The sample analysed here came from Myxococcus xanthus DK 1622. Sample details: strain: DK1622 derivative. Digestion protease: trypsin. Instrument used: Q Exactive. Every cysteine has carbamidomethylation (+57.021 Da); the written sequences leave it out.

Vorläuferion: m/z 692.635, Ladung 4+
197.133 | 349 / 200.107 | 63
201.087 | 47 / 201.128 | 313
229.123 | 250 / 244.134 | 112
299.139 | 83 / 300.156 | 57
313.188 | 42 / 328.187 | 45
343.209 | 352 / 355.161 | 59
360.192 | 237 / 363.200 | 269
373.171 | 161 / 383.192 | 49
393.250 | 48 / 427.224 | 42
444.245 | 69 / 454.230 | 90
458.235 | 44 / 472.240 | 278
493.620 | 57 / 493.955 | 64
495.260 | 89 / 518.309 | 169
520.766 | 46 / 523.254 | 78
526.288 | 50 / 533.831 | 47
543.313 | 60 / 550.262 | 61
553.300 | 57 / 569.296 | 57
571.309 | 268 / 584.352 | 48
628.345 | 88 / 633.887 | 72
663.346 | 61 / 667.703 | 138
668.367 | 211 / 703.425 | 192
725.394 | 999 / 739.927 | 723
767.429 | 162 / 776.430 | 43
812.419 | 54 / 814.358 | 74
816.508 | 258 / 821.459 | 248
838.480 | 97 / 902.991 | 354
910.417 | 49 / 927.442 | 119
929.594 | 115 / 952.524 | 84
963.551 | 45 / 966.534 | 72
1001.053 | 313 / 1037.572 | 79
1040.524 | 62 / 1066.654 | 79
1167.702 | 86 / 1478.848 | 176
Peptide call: SGVEVVPVPVYYPDVTHILGKPVFR
Probability correct: 99%
Chemical formula: C132H203N31O34
Calculated monoisotopic mass: 2766.5109 Da
Matched intensity: 56%
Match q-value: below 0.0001
Source protein: CoA binding domain protein (MXAN_1966, Q1DAX2)
Neutral mass: 2766.511 Da
Assignments: int. VEV at 328.187 | b4-H2O+ at 355.161 | int. PVY at 360.192 | b4+ at 373.171 | int. VPVP at 393.250 | a5+ at 444.245 | b5-H2O+ at 454.230 | b5+ at 472.240 | y13+++ at 493.620 | y13+++ 13C at 493.955 | y4+ at 518.309 | int. PVYY at 523.254 | y9++ at 533.831 | a6+ at 543.313 | int. PDVTH at 550.262 | b6-H2O+ at 553.300 | b6+ at 571.309 | y10++ at 584.352 | y11++ at 633.887 | int. PDVTHI at 663.346 | y17+++ at 667.703 | b7+ at 668.367 | y6+ at 703.425 | y13++ at 739.927 | b8+ at 767.429 | y7+ at 816.508 | y14++ at 821.459 | y15++ at 902.991 | y8+ at 929.594 | y16++ at 952.524 | b10+ at 963.551 | y17++ at 1001.053 | y9+ at 1066.654 | y10+ at 1167.702 | y13+ at 1478.848
Probable co-eluting peptide: DIAEANAELLAQLPGIDPAR/3 at m/z 693.04, with b3+ at 300.156 | y3+ at 343.209 | y4+ at 458.235 | y6+ at 628.345 | y7+ at 725.394 | b8+ at 814.358 | y8+ at 838.480 | b9+ at 927.442 | y9+ at 966.534 | y10+ at 1037.572 | b10+ at 1040.524